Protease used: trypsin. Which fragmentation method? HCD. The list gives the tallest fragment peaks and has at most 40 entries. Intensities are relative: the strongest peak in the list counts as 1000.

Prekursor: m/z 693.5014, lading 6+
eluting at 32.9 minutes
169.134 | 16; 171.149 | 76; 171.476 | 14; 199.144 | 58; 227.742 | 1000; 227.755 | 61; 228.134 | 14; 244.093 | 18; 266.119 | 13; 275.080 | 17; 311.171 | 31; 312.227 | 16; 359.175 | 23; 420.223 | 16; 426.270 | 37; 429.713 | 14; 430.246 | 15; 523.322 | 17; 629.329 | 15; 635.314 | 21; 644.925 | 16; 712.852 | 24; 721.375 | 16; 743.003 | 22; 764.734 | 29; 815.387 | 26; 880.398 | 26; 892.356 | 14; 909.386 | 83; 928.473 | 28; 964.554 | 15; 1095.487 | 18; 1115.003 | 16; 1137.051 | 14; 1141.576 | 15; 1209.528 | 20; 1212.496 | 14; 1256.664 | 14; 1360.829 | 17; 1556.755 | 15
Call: VVLNPVNAGQPLHASSHQLVDNPGC[Carbamidomethyl]NEVNSVNC[Carbamidomethyl]NTSWK
How sure: weak, 60%
Measured neutral mass: 4154.965 Da
Peak annotations: 420.223 is y3 +SWK | 635.314 is y5 +NT | 909.386 is y7 +NC[Carbamidomethyl] | 1095.487 is y9 +SV | 1209.528 is y10 +N | 199.144 is b2 +VV | 312.227 is b3 +L | 426.270 is b4 +N | 523.322 is b5 +P | 892.356 is y7-NH3 | 171.149 is a2